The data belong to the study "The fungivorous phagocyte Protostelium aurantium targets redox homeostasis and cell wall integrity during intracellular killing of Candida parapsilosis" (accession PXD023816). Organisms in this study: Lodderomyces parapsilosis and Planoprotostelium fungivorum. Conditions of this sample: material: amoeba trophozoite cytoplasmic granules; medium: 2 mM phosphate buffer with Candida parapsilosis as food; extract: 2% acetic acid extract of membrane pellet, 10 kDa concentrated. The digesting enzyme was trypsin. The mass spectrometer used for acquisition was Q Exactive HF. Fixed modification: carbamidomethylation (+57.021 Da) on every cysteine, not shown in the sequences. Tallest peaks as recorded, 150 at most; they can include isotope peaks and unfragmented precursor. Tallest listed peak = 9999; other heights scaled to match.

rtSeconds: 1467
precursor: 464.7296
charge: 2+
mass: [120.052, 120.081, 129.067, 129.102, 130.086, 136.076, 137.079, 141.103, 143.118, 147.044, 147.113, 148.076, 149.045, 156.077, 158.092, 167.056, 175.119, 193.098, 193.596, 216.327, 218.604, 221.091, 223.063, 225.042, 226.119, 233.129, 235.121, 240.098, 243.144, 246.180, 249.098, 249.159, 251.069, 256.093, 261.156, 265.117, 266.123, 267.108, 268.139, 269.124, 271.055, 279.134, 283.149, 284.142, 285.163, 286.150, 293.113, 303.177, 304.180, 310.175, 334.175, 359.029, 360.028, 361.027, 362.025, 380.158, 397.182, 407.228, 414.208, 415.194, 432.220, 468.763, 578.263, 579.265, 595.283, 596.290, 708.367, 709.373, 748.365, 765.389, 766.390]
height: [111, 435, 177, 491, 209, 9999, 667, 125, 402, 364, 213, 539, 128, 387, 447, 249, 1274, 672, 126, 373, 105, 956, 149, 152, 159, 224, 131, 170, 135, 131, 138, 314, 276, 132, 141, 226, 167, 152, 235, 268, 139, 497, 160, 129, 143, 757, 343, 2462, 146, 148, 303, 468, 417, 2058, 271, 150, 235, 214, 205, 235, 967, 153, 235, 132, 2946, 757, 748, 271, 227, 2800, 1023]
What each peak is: y(1) 175.119, y(2) 303.177, y(3) 432.220, y(4) 595.283, y(5) 708.367, y(6) 765.389, b(2) 221.091, b(3) 334.175, y(1)-NH3 158.092, y(2)-NH3 286.150, y(3)-H2O 414.208, y(3)-NH3 415.194, y(4)-NH3 578.263, y(6)-NH3 748.365, a(2) 193.098, int(YE-CO) 265.117, int(YE) 293.113, immonium Y 136.076, immonium Y+i 137.079, y(2)+i 304.180, y(4)-NH3+i 579.265, y(4)+i 596.290, y(5)+i 709.373, y(6)+i 766.390
Candidates:
1. YGIYEQR (very high, 99%)
Molecular formula: C42H61N11O13; Monoisotopic mass: 927.4450 Da; Mass error: -0.4 ppm; Matched intensity: 69%; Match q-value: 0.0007; Source protein: Uncharacterized protein (PROFUN_08292, A0A2P6NK07); Organism: Planoprotostelium fungivorum; Neutral mass: 927.445 Da